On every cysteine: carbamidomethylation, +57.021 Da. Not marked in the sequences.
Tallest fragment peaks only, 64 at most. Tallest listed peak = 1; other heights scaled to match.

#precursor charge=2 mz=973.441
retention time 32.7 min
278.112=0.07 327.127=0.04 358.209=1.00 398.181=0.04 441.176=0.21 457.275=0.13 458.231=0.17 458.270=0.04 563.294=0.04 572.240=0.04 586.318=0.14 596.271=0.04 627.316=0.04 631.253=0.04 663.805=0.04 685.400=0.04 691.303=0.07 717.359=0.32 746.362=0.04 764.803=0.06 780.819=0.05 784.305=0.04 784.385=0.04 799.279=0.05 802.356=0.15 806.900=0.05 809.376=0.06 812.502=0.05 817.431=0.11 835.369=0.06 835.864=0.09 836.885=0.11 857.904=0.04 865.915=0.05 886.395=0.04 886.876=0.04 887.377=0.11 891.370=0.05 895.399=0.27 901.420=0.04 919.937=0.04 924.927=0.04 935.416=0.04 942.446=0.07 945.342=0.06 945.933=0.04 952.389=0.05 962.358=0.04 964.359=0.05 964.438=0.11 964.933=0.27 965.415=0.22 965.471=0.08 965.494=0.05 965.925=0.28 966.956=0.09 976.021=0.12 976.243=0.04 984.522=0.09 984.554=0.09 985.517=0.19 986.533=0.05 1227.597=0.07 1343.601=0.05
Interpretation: GVWNDM(ox)NEPAVMEVPNK - very high
Chemical formula: C83H128N22O28S2
Intensity explained: 44%
Measured neutral mass: 1944.867 Da
Order taken from the database: G1-V2, N4-D5, N7-E8, P9-V11, P15-K17
Interpreted peaks:
m/z 358.209: y3 +PNK
m/z 457.275: y4 +V
m/z 586.318: y5 +E
m/z 717.359: y6 +M
m/z 984.522: y9 +PAV
m/z 1227.597: y11 +NE
m/z 802.356: y14²⁺ +NDM(ox)
m/z 895.399: y15²⁺ +W
m/z 572.240: b5
m/z 962.358: b8 +M(ox)NE
m/z 886.395: y15-H2O²⁺
m/z 886.876: y15-NH3²⁺
m/z 945.342: b8-NH3
m/z 964.438: parent-H2O²⁺
m/z 964.933: parent-NH3²⁺
m/z 627.316: internal PAVMEV

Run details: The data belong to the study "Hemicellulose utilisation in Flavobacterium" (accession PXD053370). The sample under study is from Flavobacterium sp. F52. Recorded for this sample: material: whole cells; medium: minimal A medium with glucose. Peptides were produced with trypsin as the protease. Instrument of acquisition: Orbitrap Fusion.